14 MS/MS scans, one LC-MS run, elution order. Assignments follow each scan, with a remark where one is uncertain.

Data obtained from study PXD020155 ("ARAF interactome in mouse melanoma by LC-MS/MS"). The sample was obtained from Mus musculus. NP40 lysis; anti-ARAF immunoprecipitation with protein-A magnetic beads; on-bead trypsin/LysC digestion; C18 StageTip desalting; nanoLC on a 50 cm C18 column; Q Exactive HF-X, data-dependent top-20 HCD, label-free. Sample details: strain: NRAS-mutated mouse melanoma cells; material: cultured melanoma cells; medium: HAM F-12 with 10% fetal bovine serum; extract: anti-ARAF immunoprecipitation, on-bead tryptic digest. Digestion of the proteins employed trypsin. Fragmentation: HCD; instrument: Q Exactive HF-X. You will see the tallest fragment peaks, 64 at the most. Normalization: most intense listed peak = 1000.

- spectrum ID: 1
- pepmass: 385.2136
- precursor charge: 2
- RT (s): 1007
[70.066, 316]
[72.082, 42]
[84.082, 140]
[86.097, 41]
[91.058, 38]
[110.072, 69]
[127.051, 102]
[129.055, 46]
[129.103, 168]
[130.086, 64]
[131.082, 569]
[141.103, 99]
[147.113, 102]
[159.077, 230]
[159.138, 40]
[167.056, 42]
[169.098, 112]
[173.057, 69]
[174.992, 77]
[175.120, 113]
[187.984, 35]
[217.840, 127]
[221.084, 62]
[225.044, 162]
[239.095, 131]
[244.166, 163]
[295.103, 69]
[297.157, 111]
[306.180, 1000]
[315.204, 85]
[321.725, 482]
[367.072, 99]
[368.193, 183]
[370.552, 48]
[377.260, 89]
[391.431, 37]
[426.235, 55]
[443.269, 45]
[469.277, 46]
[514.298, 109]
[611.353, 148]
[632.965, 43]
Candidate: SAPAQAPK
Assignment confidence: 99%
Bonds covered: 5 of 7; Protein: Large ribosomal subunit protein eL29 (Rpl29, P47915); Location: 138-145; Neutral mass: 768.413 Da; Cleavage: one end was not made by the enzyme
Labelled peaks: [(147.113, "y1"), (244.166, "y2"), (315.204, "y3"), (514.298, "y5"), (611.353, "y6"), (306.180, "y6++"), (159.077, "b2"), (129.103, "y1-H2O"), (130.086, "y1-NH3"), (426.235, "y4-NH3"), (131.082, "a2"), (141.103, "internal AP-CO"), (169.098, "internal AP"), (297.157, "internal PAQ"), (368.193, "internal APAQ"), (70.066, "P immonium"), (84.082, "K-NH3 immonium")]

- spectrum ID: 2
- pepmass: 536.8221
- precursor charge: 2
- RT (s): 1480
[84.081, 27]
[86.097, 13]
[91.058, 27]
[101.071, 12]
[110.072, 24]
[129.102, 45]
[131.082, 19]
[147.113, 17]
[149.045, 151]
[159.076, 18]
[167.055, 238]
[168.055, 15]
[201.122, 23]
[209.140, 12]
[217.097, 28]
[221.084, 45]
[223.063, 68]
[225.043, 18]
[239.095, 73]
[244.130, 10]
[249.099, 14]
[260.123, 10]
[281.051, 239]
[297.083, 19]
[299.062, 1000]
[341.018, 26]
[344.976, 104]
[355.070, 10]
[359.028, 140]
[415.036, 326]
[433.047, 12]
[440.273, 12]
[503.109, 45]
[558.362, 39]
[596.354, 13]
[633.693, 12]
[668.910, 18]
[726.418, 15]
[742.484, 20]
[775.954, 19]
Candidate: SATAALPSKVK
Assignment confidence: 60%
Neutral mass: 1071.630 Da
Labelled peaks: [(147.113, "y1"), (558.362, "y5"), (742.484, "y7"), (159.076, "b2"), (260.123, "b3"), (129.102, "y1-H2O"), (131.082, "a2"), (84.081, "K-NH3 immonium"), (86.097, "L/I immonium")]

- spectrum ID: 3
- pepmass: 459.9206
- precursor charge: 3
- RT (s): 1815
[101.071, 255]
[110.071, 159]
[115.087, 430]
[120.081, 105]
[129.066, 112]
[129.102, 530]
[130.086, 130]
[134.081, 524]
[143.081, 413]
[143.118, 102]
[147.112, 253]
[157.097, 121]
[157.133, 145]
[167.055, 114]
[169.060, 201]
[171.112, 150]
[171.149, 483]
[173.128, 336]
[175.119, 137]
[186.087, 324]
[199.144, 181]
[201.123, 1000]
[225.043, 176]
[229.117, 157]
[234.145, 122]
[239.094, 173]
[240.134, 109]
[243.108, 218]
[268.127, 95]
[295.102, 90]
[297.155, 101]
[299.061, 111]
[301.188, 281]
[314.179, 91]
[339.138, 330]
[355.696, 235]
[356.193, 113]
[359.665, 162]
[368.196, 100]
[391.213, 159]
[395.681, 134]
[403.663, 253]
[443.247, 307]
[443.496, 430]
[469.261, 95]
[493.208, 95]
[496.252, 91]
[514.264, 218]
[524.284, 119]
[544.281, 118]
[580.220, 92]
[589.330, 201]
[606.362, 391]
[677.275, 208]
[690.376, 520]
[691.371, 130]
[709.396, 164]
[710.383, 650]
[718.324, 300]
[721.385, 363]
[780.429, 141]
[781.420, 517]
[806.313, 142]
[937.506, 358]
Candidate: AALGQGVAPVHTQ[Deamidated]K
Assignment confidence: 85%
Bonds covered: 6 of 13; Protein: Treacle protein (Tcof1, O08784); Location: 636-649; Neutral mass: 1376.740 Da
Labelled peaks: [(147.112, "y1"), (514.264, "y4"), (710.383, "y6"), (355.696, "y6++"), (781.420, "y7"), (391.213, "y7++"), (937.506, "y9"), (469.261, "y9++"), (143.081, "b2"), (129.102, "y1-H2O"), (130.086, "y1-NH3"), (496.252, "y4-H2O"), (524.284, "y10-H2O++"), (115.087, "a2"), (243.108, "internal GQG"), (356.193, "internal LGQG"), (101.071, "Q immonium"), (110.071, "H immonium")]

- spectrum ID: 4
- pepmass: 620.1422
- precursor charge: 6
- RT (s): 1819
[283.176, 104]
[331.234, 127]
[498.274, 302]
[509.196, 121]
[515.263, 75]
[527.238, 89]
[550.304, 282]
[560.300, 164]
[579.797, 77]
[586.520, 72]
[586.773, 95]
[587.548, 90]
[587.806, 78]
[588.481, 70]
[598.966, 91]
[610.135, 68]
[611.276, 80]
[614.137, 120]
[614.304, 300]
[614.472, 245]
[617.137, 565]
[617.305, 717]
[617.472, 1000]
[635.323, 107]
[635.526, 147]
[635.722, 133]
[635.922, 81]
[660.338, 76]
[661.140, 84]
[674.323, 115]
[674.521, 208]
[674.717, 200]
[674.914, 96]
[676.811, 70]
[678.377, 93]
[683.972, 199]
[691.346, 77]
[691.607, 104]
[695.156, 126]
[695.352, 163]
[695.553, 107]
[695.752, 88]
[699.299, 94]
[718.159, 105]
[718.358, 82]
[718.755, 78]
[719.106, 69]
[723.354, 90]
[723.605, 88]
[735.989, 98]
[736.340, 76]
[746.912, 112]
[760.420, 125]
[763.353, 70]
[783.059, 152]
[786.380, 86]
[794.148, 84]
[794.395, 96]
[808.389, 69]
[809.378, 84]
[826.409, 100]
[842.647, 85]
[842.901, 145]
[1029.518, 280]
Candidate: EDGNKPGKEDGNKPGKEDGN[Deamidated]GVHVVKPGDTVNDIAK
Assignment confidence: 45%
Not ruled out: EDGN[Deamidated]KPGKEDGNKPGKEDGNGVHVVKPGDTVNDIAK (10%); EDGNKPGKEDGN[Deamidated]KPGKEDGNGVHVVKPGDTVNDIAK (10%)
Neutral mass: 3714.810 Da
Labelled peaks under the best match: [(331.234, "y3"), (560.300, "y5"), (760.420, "y7"), (1029.518, "y10"), (515.263, "y10++"), (678.377, "y13++"), (746.912, "y14++"), (498.274, "y14+++"), (550.304, "y16+++"), (783.059, "y23+++"), (826.409, "b8"), (808.389, "b8-H2O"), (809.378, "b8-NH3"), (676.811, "b13-NH3++"), (617.137, "precursor-H2O^6"), (617.305, "precursor-NH3^6"), (283.176, "internal KPG"), (617.472, "precursor-NH3^6 M+1")]

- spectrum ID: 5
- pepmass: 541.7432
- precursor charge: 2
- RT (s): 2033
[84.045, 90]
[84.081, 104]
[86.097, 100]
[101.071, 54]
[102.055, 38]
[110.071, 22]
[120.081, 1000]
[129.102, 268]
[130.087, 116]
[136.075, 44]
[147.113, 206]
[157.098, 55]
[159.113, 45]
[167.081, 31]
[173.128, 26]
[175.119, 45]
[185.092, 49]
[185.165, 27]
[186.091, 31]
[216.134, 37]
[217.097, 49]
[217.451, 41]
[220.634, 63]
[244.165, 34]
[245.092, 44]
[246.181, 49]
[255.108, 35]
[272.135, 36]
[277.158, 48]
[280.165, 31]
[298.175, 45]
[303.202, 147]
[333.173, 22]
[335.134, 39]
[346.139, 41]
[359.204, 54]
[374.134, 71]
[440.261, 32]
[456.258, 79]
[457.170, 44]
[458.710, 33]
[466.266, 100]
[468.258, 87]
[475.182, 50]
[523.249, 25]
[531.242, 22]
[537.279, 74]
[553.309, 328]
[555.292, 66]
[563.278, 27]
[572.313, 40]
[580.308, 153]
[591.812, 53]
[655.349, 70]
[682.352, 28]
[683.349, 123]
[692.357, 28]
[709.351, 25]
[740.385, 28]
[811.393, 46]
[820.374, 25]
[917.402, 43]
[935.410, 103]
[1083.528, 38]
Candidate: FN[Ammonia-loss]EENYGVK
Assignment confidence: 75%
Neutral mass: 1081.472 Da
Labelled peaks: [(147.113, "y1"), (246.181, "y2"), (303.202, "y3"), (466.266, "y4"), (580.308, "y5"), (709.351, "y6"), (935.410, "y8"), (245.092, "b2"), (374.134, "b3"), (129.102, "y1-H2O"), (130.087, "y1-NH3"), (563.278, "y5-NH3"), (917.402, "y8-H2O"), (217.097, "a2"), (346.139, "a3"), (157.098, "internal GV"), (335.134, "internal NYG"), (84.045, "E-H2O immonium"), (84.081, "K-NH3 immonium"), (102.055, "E immonium"), (120.081, "F immonium"), (136.075, "Y immonium")]

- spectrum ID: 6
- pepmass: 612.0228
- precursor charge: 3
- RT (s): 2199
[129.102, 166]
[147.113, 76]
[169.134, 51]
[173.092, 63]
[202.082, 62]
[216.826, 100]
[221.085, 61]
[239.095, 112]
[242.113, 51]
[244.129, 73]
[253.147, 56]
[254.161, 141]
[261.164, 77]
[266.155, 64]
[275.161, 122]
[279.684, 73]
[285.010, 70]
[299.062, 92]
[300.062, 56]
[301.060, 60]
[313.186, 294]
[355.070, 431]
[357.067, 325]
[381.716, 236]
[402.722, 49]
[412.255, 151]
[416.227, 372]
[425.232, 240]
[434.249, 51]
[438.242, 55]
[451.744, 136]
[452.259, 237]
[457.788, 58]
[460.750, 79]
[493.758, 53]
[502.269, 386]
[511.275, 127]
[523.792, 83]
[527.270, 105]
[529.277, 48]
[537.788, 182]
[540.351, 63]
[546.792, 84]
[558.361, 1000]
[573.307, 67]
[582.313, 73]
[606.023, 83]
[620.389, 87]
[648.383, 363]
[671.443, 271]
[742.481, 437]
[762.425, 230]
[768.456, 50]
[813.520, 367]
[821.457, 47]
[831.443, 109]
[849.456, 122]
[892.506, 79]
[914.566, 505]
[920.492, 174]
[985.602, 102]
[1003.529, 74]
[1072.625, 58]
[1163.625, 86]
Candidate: PRPTPVNSATAALPSKVK
Assignment confidence: 99%
Bonds covered: 12 of 17; Protein: Treacle protein (Tcof1, O08784); Location: 105-122; Neutral mass: 1833.047 Da; Cleavage: one end was not made by the enzyme
Labelled peaks: [(147.113, "y1"), (558.361, "y5"), (279.684, "y5++"), (671.443, "y6"), (742.481, "y7"), (813.520, "y8"), (914.566, "y9"), (457.788, "y9++"), (985.602, "y10"), (254.161, "b2"), (452.259, "b4"), (275.161, "b5++"), (648.383, "b6"), (762.425, "b7"), (381.716, "b7++"), (849.456, "b8"), (425.232, "b8++"), (920.492, "b9"), (460.750, "b9++"), (511.275, "b10++"), (546.792, "b11++"), (1163.625, "b12"), (582.313, "b12++"), (129.102, "y1-H2O"), (540.351, "y5-H2O"), (434.249, "b4-H2O"), (266.155, "b5-H2O++"), (831.443, "b8-H2O"), (416.227, "b8-H2O++"), (451.744, "b9-H2O++"), (1003.529, "b10-H2O"), (502.269, "b10-H2O++"), (537.788, "b11-H2O++"), (573.307, "b12-H2O++"), (620.389, "a6"), (821.457, "a8"), (606.023, "precursor-H2O+++"), (173.092, "internal AT"), (202.082, "internal NS"), (244.129, "internal ATA"), (313.186, "internal PSK"), (412.255, "internal PSKV")]

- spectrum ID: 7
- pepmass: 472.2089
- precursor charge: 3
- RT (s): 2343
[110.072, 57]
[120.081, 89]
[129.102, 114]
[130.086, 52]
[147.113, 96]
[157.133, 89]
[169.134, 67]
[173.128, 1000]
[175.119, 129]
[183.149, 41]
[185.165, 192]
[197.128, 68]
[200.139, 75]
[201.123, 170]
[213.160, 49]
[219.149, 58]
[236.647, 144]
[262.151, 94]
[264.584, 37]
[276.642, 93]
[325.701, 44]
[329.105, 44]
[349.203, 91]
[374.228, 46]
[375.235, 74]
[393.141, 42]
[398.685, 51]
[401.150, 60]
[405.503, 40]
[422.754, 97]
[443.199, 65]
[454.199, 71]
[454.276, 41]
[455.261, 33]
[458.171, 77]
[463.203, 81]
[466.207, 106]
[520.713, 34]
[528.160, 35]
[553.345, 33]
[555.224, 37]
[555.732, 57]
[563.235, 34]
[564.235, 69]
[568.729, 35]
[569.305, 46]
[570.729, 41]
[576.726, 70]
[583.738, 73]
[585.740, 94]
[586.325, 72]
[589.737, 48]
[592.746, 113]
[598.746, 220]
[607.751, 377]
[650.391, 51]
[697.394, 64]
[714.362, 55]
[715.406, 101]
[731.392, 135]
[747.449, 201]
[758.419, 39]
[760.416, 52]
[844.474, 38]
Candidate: SLSSDEATNPISR with a calcium ion in place of two protons (+37.947 Da); the site is not settled
Assignment confidence: 90%
Protein: FMR1-interacting protein NUFIP2 (Nufip2, Q5F2E7); Location: 111-123; Neutral mass: 1413.605 Da
Labelled peaks: [(175.119, "y1"), (262.151, "y2"), (375.235, "y3"), (236.647, "y4++"), (586.325, "y5"), (758.419, "y7"), (520.713, "y9++"), (564.235, "y10++"), (607.751, "y11++"), (405.503, "y11+++"), (443.199, "y12+++"), (201.123, "b2"), (528.160, "b5"), (454.276, "y4-H2O"), (455.261, "y4-NH3"), (569.305, "y5-NH3"), (555.224, "y10-H2O++"), (598.746, "y11-H2O++"), (173.128, "a2"), (466.207, "precursor-H2O+++")]

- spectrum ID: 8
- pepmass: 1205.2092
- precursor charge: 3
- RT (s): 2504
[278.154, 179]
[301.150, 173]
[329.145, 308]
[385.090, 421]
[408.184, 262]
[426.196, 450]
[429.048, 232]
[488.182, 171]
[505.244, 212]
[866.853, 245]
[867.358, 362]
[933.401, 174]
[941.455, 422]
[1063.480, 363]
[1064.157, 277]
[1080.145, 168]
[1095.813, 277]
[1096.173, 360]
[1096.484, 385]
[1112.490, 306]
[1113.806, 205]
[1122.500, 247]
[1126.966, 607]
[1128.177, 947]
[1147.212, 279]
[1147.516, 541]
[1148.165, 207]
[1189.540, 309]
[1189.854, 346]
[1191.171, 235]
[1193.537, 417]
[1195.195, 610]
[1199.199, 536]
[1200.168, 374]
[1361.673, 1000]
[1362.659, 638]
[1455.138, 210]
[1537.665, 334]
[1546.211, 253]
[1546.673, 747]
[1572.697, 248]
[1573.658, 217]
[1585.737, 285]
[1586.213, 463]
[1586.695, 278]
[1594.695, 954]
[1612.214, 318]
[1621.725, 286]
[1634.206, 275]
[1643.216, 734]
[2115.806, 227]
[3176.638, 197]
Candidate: SSGPPPPSGSSGSEAAAGAAAPASQHPATGTGAVQTEAMK + a calcium ion in place of two protons (+37.947 Da) (site open)
Assignment confidence: 40%
Neutral mass: 3612.606 Da
Labelled peaks: [(278.154, "y2"), (1361.673, "y14"), (941.455, "y19++"), (1546.211, "y34++"), (1594.695, "y35++"), (1643.216, "y36++"), (1128.177, "y37+++"), (329.145, "b4"), (426.196, "b5"), (1126.966, "b26++"), (1537.665, "y34-NH3++"), (1585.737, "y35-H2O++"), (1586.213, "y35-NH3++"), (1634.206, "y36-H2O++"), (408.184, "b5-H2O"), (505.244, "b6-H2O"), (301.150, "a4"), (1199.199, "precursor-H2O+++")]

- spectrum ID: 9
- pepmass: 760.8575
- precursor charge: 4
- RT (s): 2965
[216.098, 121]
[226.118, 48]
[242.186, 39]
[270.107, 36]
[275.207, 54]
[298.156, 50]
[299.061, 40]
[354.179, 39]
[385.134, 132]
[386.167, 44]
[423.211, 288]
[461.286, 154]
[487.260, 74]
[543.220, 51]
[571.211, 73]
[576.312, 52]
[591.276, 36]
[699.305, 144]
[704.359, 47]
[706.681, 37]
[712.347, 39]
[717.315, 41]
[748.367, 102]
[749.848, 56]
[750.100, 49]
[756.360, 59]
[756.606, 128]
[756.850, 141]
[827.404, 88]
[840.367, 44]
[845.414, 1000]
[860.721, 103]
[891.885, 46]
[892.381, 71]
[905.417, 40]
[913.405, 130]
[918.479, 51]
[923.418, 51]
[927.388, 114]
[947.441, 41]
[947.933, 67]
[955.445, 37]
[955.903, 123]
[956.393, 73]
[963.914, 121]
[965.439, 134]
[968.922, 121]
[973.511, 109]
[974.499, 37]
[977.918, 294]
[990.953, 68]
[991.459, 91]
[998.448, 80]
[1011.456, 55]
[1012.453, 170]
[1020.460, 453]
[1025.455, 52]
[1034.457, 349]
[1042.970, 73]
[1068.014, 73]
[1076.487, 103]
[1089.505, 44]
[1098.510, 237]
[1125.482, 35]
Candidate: unassigned
Neutral mass: 3039.401 Da

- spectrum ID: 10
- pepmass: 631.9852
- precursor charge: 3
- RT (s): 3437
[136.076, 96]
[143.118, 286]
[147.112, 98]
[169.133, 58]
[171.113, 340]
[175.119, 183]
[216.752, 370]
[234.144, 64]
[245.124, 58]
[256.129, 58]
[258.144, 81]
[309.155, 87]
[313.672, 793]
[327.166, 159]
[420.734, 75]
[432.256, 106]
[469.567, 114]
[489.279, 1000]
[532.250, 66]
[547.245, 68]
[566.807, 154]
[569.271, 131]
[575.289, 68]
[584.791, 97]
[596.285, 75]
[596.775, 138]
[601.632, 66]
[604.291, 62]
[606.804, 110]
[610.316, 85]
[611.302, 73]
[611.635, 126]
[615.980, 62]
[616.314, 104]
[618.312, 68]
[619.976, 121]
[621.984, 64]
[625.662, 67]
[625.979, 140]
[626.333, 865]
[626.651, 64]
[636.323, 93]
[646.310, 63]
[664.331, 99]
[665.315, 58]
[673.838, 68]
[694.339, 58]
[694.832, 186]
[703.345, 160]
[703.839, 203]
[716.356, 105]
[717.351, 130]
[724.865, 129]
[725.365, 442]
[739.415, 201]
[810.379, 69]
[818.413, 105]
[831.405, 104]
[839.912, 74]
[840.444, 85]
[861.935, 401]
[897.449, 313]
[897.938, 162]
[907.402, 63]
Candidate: VASSVPVENFTIHGGLSR, carrying an aluminium ion in place of three protons (+23.958 Da) at an undetermined site
Assignment confidence: 90%
Protein: 2-oxoglutarate dehydrogenase complex component E1 (Ogdh, Q60597); Location: 620-637; Neutral mass: 1892.934 Da
Labelled peaks: [(175.119, "y1"), (432.256, "y4"), (489.279, "y5"), (626.333, "y6"), (313.672, "y6++"), (739.415, "y7"), (420.734, "y8++"), (897.938, "y17++"), (171.113, "b2"), (258.144, "b3"), (907.402, "b9"), (703.345, "b13++"), (245.124, "y2-NH3"), (717.351, "y13-NH3++"), (810.379, "y15-NH3++"), (327.166, "b4-H2O"), (694.339, "b13-H2O++"), (694.832, "b13-NH3++"), (143.118, "a2"), (625.979, "precursor-H2O+++")]

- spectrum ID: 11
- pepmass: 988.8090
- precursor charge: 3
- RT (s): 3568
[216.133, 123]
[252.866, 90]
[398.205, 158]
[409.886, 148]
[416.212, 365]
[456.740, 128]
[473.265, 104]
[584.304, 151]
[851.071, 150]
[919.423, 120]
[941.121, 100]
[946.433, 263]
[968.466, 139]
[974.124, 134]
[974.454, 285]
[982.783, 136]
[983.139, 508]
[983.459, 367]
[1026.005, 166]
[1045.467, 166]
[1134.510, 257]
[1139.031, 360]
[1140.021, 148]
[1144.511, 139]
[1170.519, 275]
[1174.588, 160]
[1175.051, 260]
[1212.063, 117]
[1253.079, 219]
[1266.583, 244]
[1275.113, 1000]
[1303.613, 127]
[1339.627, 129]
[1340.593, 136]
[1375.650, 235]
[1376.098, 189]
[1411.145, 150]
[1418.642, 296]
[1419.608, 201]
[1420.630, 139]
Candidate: unidentified
Neutral mass: 2963.405 Da

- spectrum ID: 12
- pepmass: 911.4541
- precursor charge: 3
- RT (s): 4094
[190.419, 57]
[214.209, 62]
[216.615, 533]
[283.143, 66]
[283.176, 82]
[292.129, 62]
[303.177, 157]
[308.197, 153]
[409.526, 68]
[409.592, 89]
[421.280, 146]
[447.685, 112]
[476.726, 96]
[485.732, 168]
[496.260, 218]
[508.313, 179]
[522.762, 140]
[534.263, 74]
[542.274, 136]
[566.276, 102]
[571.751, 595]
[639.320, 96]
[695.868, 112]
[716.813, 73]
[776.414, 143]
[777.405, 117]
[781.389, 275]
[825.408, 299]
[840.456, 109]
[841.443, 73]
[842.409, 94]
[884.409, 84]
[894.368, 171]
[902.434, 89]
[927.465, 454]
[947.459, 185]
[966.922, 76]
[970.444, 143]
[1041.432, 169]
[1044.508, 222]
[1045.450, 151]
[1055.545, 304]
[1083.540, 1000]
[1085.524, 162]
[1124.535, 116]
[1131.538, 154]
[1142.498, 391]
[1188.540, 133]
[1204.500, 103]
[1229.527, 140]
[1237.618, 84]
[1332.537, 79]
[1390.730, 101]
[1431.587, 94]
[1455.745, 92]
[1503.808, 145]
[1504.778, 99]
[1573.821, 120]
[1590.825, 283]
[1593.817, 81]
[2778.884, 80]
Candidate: QDLRAEEQLPPLLSPPS[Phospho]PSTPHSR
Assignment confidence: 85%
Bonds covered: 10 of 23; Neutral mass: 2731.340 Da
Labelled peaks: [(496.260, "y4"), (781.389, "y7"), (1045.450, "y9"), (1142.498, "y10"), (571.751, "y10++"), (1229.527, "y11"), (825.408, "y15++"), (842.409, "b7"), (970.444, "b8"), (485.732, "b8++"), (1083.540, "b9"), (542.274, "b9++"), (639.320, "b11++"), (1390.730, "b12"), (695.868, "b12++"), (1503.808, "b13"), (1590.825, "b14"), (947.459, "y9-H3PO4"), (1044.508, "y10-H3PO4"), (522.762, "y10-H3PO4++"), (1131.538, "y11-H3PO4"), (566.276, "y11-H3PO4++"), (776.414, "y15-H3PO4++"), (476.726, "b8-H2O++"), (1573.821, "b14-NH3"), (1055.545, "a9"), (308.197, "internal LPP"), (421.280, "internal LPPL"), (508.313, "internal PPLLS")]

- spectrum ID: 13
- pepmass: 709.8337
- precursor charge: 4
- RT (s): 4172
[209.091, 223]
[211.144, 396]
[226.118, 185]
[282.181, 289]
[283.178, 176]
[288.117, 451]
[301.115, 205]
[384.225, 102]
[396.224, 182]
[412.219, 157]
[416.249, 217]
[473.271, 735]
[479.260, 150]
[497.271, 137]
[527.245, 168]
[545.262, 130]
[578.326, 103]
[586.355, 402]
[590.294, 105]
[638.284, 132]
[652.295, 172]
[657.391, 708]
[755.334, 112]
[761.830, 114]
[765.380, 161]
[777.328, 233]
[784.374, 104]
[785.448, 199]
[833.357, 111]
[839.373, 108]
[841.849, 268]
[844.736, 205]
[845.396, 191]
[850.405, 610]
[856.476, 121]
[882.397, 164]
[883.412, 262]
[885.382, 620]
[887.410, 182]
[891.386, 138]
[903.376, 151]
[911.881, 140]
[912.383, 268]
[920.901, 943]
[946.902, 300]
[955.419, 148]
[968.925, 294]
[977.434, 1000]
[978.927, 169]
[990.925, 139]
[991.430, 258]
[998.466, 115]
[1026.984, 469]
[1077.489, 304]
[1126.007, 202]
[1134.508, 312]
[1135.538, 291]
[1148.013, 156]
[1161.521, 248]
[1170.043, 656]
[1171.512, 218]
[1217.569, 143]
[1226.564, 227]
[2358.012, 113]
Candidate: SAEPLANTVLASETEEEGNAQALGPTAK with a calcium ion in place of two protons (+37.947 Da) (unlocalised)
Assignment confidence: 90%
Protein: Treacle protein (Tcof1, O08784); Location: 158-185; Neutral mass: 2835.306 Da
Labelled peaks: [(416.249, "y4"), (473.271, "y5"), (586.355, "y6"), (657.391, "y7"), (785.448, "y8"), (856.476, "y9"), (777.328, "y15++"), (841.849, "y16++"), (885.382, "y17++"), (920.901, "y18++"), (977.434, "y19++"), (1026.984, "y20++"), (1077.489, "y21++"), (1134.508, "y22++"), (1170.043, "y23++"), (1226.564, "y24++"), (288.117, "b3"), (784.374, "b8"), (384.225, "y8-H2O++"), (833.357, "y16-NH3++"), (911.881, "y18-H2O++"), (912.383, "y18-NH3++"), (968.925, "y19-NH3++"), (1126.007, "y22-NH3++"), (1161.521, "y23-NH3++"), (1217.569, "y24-H2O++"), (211.144, "internal PL"), (282.181, "internal PLA"), (301.115, "internal EGN"), (396.224, "internal PLAN"), (497.271, "internal PLANT")]

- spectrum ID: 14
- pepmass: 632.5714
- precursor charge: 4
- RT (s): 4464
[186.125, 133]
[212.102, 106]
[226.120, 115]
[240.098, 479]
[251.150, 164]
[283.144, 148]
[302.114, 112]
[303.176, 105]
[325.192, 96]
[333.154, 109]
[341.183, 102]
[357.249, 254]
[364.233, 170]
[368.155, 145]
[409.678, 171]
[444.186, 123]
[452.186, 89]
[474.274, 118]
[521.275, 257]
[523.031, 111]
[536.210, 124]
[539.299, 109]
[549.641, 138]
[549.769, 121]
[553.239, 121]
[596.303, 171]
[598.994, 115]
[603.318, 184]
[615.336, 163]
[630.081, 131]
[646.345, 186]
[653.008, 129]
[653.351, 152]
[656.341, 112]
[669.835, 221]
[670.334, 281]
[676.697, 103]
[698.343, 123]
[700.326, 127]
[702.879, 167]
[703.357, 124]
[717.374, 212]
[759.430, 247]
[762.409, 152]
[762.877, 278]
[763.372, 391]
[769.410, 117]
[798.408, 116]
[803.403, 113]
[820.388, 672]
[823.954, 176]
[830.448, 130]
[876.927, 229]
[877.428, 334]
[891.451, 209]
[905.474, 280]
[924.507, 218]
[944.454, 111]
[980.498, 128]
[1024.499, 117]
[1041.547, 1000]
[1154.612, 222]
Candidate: EQQNAFYEILHLPNLREEQR
Assignment confidence: 75%
Neutral mass: 2526.256 Da
Labelled peaks: [(303.176, "y2"), (717.374, "y5"), (830.448, "y6"), (1041.547, "y8"), (521.275, "y8++"), (1154.612, "y9"), (646.345, "y10++"), (702.879, "y11++"), (759.430, "y12++"), (823.954, "y13++"), (549.641, "y13+++"), (905.474, "y14++"), (653.008, "y15+++"), (676.697, "y16+++"), (656.341, "b16+++"), (700.326, "y5-NH3"), (1024.499, "y8-NH3"), (240.098, "b2-H2O"), (368.155, "b3-H2O"), (553.239, "b5-H2O"), (333.154, "internal NAF"), (364.233, "internal ILH")]